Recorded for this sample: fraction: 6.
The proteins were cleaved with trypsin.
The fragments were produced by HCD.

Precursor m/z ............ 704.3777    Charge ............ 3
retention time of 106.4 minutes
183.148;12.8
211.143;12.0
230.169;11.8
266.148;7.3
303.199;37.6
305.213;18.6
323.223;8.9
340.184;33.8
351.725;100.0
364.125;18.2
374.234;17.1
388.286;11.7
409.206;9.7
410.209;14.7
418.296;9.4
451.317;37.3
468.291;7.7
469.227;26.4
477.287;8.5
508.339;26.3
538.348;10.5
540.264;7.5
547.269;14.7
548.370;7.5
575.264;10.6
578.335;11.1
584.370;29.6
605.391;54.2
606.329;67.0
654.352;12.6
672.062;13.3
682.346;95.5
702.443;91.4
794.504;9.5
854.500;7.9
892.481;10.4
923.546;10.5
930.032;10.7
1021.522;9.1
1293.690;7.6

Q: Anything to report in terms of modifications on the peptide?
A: Yes, this peptide has a TMTpro tag on the N-terminus, phosphorylation on S1 and a TMTpro tag on K14.

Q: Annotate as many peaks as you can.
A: y(1)+ +K[+304.2071] = 451.317 | y(2)+ +G = 508.339 | y(3)+ +P = 605.391 | y(3)++ = 303.199 | y(4)+ +P = 702.443 | y(4)++ = 351.725 | b(3)+ +[+304.2071]-S[+79.9663]PL = 682.346 | b(5)+ +PL = 892.481 | b(6)+ +E = 1021.522 | b(3)-H3PO4+ = 584.370 | b(5)-H3PO4+ = 794.504 | b(6)-H3PO4+ = 923.546 | a(3)+ = 654.352 | int PL-CO = 183.148 | int PL = 211.143 | int PLE = 340.184 | int PLEE = 469.227 | int PLEEA = 540.264 | tag ion = 305.213

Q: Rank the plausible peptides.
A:
#1 [+304.2071]-S[+79.9663]PLPLEEASTPPGK[+304.2071] | 99%

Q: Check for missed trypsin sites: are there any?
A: No missed sites.

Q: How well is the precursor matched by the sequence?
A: With a calculated m/z of 704.3809, the error comes to -4.5 ppm.